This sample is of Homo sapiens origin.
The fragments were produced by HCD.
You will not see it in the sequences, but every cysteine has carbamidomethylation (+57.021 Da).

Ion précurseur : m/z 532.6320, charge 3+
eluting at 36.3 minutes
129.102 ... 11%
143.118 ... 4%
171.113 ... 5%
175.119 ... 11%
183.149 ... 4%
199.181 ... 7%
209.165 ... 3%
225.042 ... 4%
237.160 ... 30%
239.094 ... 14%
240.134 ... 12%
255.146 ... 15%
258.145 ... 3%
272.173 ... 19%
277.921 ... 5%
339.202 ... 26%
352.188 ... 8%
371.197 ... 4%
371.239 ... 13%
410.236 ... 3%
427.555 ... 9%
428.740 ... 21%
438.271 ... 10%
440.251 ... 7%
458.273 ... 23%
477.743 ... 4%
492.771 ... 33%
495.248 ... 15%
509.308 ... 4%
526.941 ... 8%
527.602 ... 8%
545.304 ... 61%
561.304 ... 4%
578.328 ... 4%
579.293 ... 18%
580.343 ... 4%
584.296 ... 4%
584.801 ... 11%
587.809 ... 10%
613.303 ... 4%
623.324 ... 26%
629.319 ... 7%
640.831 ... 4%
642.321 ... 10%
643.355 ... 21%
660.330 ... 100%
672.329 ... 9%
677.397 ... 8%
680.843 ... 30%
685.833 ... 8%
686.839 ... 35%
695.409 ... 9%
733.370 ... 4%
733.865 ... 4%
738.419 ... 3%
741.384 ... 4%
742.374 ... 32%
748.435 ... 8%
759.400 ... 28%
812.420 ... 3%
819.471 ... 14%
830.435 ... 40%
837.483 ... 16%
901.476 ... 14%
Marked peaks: {"y_1 +R": 175.119, "y_2 +P": 272.173, "y_3 +V": 371.239, "y_4 +S": 458.273, "y_5 +S": 545.304, "y_6 +D": 660.330, "y_7 +V": 759.400, "y_8 +A": 830.435, "y_9 +A": 901.476, "b_2 +EK": 258.145, "b_6": 695.409, "b_8 +AA": 837.483, "y_2-17": 255.146, "y_6-18": 642.321, "y_7-18": 741.384, "y_7-17": 742.374, "y_7-18^2+": 371.197, "y_8-18": 812.420, "b_2-18": 240.134, "b_5-18": 578.328, "b_6-18": 677.397, "b_6-18^2+": 339.202, "b_7-18": 748.435, "b_8-18": 819.471, "b_8-18^2+": 410.236, "int. VA-28": 143.118, "int. VA": 171.113, "int. PLQV": 438.271, "int. PLQVA": 509.308, "int. PLQVAA": 580.343}
Sequence: EKPLQVAAVDSSVPR (confidence 0.99)
Molecular formula: C69H118N20O23 | Monoisotopic mass: 1594.8679 Da | Mass error: +3.9 ppm | Explained intensity: 56% | Bond coverage: 10 of 14 | Organism: Homo sapiens